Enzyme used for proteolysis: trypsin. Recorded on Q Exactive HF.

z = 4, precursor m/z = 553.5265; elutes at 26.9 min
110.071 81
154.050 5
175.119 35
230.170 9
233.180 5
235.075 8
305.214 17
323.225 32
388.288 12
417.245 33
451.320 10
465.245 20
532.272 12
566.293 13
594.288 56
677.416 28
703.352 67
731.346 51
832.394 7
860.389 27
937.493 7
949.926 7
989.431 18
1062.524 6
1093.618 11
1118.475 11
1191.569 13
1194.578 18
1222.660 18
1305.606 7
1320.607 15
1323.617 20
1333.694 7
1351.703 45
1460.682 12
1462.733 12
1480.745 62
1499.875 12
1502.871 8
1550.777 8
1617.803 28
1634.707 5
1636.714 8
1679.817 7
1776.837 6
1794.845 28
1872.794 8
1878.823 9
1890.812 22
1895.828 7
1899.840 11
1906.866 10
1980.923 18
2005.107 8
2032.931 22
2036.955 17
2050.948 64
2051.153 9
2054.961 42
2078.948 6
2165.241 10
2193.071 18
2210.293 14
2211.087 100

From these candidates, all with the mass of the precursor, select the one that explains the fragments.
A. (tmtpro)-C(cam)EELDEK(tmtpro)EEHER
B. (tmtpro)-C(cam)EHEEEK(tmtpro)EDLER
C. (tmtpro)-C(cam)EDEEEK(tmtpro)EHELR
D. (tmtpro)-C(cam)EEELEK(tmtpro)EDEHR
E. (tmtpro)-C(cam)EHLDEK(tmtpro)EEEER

B, peptide (tmtpro)-C(cam)EHEEEK(tmtpro)EDLER.

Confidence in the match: 0.99
Identified fragments: imm H (110.071), y1 (175.119), tag ion (305.214), y3 (417.245), b1 (465.245), y4 (532.272), a2 (566.293), b2 (594.288), a3 (703.352), b3 (731.346), a4 (832.394), b4 (860.389), b5 (989.431), y6 (1093.618), b6 (1118.475), y7 (1222.660), y8-H2O (1333.694), y8 (1351.703), y9-H2O (1462.733), y9 (1480.745), b7 (1550.777), y10 (1617.803), b8 (1679.817), b9-H2O (1776.837), b9 (1794.845), b11 (2036.955), precursor (2211.087)